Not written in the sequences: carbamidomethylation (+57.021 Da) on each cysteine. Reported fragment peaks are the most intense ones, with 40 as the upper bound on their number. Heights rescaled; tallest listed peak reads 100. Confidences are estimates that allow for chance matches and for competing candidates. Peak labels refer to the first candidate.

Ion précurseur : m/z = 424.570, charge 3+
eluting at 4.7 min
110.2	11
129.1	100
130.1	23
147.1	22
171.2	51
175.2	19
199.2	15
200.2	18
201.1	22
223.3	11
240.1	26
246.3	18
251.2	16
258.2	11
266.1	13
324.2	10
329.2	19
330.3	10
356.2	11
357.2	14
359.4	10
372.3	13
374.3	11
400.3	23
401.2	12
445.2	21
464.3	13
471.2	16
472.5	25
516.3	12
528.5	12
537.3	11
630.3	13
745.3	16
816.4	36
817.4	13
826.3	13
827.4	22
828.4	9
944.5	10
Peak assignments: 147.1 -> y1 +K, 246.3 -> y2 +V, 374.3 -> y3 +Q, 445.2 -> y4 +A, 223.3 -> y4²⁺, 516.3 -> y5 +A, 630.3 -> y6 +N, 745.3 -> y7 +D, 816.4 -> y8 +A, 944.5 -> y9 +K, 537.3 -> y10²⁺ +E, 199.2 -> b2 +VV, 827.4 -> b8, 129.1 -> y1-H2O, 356.2 -> y3-H2O, 357.2 -> y3-NH3, 171.2 -> a2, 817.4 -> y8+i, 828.4 -> b8+i
Best hit: VVEKADNAAQVK
Confidence in the match: 0.99
Modifications: none | Calculated monoisotopic mass: 1270.6881 Da | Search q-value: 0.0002 | From protein: Soluble cytochrome b562 (cybC, P0ABE8) | Position in protein: 38-49 | Species: Escherichia coli | Residues the ladder does not order: none

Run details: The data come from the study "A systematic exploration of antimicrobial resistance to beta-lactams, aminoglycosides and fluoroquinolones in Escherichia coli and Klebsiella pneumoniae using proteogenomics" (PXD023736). Sampled organism(s): Escherichia coli. Conditions of this sample: material: cell pellet; medium: Mueller-Hinton II broth; time: overnight culture. Enzyme: trypsin. Setup: Orbitrap Fusion Lumos, HCD. Expect fragment mass errors of up to 0.5 m/z.